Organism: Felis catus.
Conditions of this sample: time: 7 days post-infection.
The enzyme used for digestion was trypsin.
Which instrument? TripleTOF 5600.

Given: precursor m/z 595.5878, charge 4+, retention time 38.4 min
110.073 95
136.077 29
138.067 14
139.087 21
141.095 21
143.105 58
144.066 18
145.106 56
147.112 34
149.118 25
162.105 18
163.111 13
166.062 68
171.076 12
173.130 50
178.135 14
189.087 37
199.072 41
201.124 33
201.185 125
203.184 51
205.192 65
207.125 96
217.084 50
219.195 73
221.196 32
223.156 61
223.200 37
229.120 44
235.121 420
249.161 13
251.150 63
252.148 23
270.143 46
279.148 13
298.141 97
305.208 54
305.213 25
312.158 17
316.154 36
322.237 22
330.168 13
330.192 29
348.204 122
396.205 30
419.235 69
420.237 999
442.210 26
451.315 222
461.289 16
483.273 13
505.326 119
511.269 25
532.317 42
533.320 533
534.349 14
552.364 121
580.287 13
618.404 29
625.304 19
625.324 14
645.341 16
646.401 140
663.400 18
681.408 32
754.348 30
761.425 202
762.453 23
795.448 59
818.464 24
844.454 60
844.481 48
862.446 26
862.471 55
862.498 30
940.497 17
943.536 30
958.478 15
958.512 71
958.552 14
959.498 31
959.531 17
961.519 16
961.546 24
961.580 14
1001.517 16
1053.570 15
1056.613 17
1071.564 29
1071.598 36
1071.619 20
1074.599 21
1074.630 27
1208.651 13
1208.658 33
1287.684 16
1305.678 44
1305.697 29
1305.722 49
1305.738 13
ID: (itraq8)-DLLDTVLPHLYNETK(itraq8) (99%)
PTMs: an iTRAQ 8-plex tag on the N-terminus and an iTRAQ 8-plex tag on K15
Calculated mass: 2378.3307 Da
Share of listed intensity explained: 57%
Cleavages seen: 14 of 14
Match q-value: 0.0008
Source protein: TATA-binding protein interacting (TIP20) domain-containing protein (CAND1, A0ABI7XIP5)
Location: 1043-1057
Protein's organism: Felis catus
Neutral mass: 2378.322 Da
Residues the ladder does not order: none
Peak annotations: 420.237 is b1, 533.320 is b2, 451.315 is y1, 761.425 is b4, 646.401 is b3, 348.204 is internal LPH, 552.364 is y2, 505.326 is a2, 110.073 is immonium H, 958.512 is y5, 251.150 is internal HL, 223.156 is internal HL-CO, 795.448 is y4, 862.471 is b5, 1305.722 is y8, 844.481 is b5-H2O, 1071.598 is y6, 1208.658 is y7, 201.124 is internal TV, 681.408 is y3, 943.536 is b6-H2O, 754.348 is internal PHLYNE, 618.404 is a3, 136.077 is immonium Y, 1074.630 is b7, 305.213 is cleaved tag, 961.546 is b6, 625.304 is internal PHLYN, 663.400 is y3-H2O, 1056.613 is b7-H2O, 940.497 is y5-H2O, 1287.684 is y8-H2O, 461.289 is internal LPHL, 1053.570 is y6-H2O, 534.349 is y2-H2O